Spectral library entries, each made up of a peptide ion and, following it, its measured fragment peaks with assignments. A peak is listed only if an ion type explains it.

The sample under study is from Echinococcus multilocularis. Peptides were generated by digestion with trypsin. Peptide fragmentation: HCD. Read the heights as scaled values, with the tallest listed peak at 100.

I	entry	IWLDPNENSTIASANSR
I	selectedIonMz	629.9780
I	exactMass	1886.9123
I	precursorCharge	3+
# m/z	Abundance	Ion
157.134	8	IA-CO internal
158.093	6	y1-NH3+
159.077	5	AS internal
159.092	16	immonium W
175.119	32	y1+
185.129	5	IA internal
186.089	4	AN internal
187.144	16	TI-CO internal
212.103	18	PN internal
215.139	8	TI internal
226.083	4	NE-H2O internal
244.093	4	NE internal
272.176	31	a2+
300.171	45	b2+
341.145	15	PNE internal
359.167	7	y3-NH3+
376.192	7	y3+
413.255	6	b3+
415.200	5	WLD internal
447.229	15	y4+
455.189	9	PNEN internal
456.174	5	DPNE internal
528.279	11	b4+
534.263	54	y5+
587.293	7	y6-H2O+
605.300	100	y6+
718.384	40	y7+
739.376	4	b6+
819.436	17	y8+
868.427	8	b7+
906.462	10	y9+
1020.509	6	y10+
Confidence in the match: secure

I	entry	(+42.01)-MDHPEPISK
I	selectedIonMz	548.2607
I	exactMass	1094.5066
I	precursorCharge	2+
# m/z	Abundance	Ion
84.081	87	immonium K-NH3
86.097	22	immonium L/I
101.108	9	immonium K
104.054	6	immonium M
110.072	78	immonium H
129.102	95	y1-H2O+
130.087	49	y1-NH3+
146.063	7	a1+
147.113	67	y1+
174.059	8	b1+
216.134	31	y2-H2O+
234.145	100	y2+
253.093	10	b4-H2O++
261.088	8	a2+
324.155	10	PEP internal
398.148	21	a3+
426.140	26	b3+
444.280	36	y4+
652.242	30	b5+
670.377	26	y6+
862.383	6	b7+
904.441	7	y8-H2O+
Confidence in the match: secure

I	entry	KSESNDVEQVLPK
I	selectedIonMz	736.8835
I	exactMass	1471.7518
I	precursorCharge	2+
# m/z	Abundance	Ion
129.102	61	y1-H2O+
130.087	8	y1-NH3+
147.113	26	y1+
200.140	3	QV-CO internal
215.103	3	DV internal
216.134	4	b2+
226.155	20	y2-H2O+
228.135	4	QV internal
240.099	3	EQ-H2O internal
244.166	100	y2+
258.109	4	EQ internal
357.177	5	VEQ internal
357.250	12	y3+
445.200	4	b8++
509.228	5	b9++
584.374	3	y5+
661.283	11	b6+
713.413	5	y6+
728.374	4	precursor-NH3++
743.326	3	b7-NH3+
760.351	9	b7+
812.483	3	y7+
889.385	10	b8+
927.507	3	y8+
1000.420	4	b9-NH3+
1017.448	18	b9+
1088.518	4	a10+
1099.495	5	b10-NH3+
1116.521	16	b10+
1128.583	5	y10+
1211.594	3	b11-H2O+
1212.578	5	b11-NH3+
1229.599	18	b11+
1257.625	4	y11+
1344.674	8	y12+
Confidence in the match: secure

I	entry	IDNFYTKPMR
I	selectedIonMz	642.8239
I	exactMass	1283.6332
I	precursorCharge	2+
# m/z	Abundance	Ion
104.053	8	immonium M
120.081	24	immonium F
136.076	26	immonium Y
175.119	47	y1+
201.124	15	a2+
229.119	29	b2+
230.078	25	DN internal
234.123	22	NF-CO internal
262.119	11	NF internal
343.161	33	b3+
377.147	13	DNF internal
386.187	17	y3-NH3+
398.212	10	y6++
403.212	60	y3+
462.235	11	a4+
471.746	7	y7++
490.226	6	b4+
528.769	15	y8++
586.283	21	y9++
632.353	71	y5+
736.334	17	b6-H2O+
795.417	100	y6+
942.492	23	y7+
1056.527	29	y8+
1154.525	7	y9-NH3+
1171.554	19	y9+
Confidence in the match: secure